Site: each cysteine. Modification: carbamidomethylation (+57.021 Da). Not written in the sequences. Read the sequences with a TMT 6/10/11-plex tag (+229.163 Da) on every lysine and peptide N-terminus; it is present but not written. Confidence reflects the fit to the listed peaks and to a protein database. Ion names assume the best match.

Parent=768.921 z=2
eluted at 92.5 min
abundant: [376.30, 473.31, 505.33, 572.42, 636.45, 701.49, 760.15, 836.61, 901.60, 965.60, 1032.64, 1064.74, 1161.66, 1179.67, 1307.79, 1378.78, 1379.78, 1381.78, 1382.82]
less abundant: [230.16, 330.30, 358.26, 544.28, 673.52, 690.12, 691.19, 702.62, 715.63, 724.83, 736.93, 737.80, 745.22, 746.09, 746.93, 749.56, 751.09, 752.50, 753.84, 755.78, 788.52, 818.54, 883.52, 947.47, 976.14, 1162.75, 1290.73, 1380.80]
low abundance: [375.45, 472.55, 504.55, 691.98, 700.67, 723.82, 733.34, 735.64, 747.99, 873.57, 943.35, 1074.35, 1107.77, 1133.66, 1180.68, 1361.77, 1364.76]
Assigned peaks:
- y1+, 376.30
- y2+, 505.33
- y3+, 636.45
- y4+, 749.56
- y4++, 375.45
- y5+, 836.61
- y6+, 965.60
- y7+, 1064.74
- y8+, 1179.67
- b1+, 358.26
- b2+, 473.31
- b3+, 572.42
- b4+, 701.49
- b5+, 788.52
- b6+, 901.60
- b7+, 1032.64
- b8+, 1161.66
- y5-H2O+, 818.54
- b6-H2O+, 883.52
- a1+, 330.30
- a3+, 544.28
- a4+, 673.52
- a6+, 873.57
- a8+, 1133.66
- precursor-H2O++, 760.15
- b4+ iso1, 702.62
- y8+ iso1, 1180.68
Putative peptide: QDVESLMEK (confidence 99%)
PTMs: only the fixed ones
Formula: C60[13C]8H115N13[15N]2O22S
Intensity explained: 65%
Protein: Coiled-coil domain-containing protein 91 (CCDC91, Q7Z6B0)
Protein positions: 157-165

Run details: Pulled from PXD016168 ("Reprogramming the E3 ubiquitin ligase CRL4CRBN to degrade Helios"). The sample was prepared from Homo sapiens. Sample conditions: run type: fraction series; strain: Jurkat; material: cells; health: T-cell acute lymphoblastic leukemia cell line; time: 4 hours; tmt channels: vehicle (DMSO) x3, ALV1 1 µM, ALV2 1 µM; fraction: 15. Enzyme used for proteolysis: trypsin. Peptides were fragmented with CID and the spectra were recorded on Orbitrap Fusion Lumos. Low-resolution MS/MS; allow 0.5 m/z on fragment masses.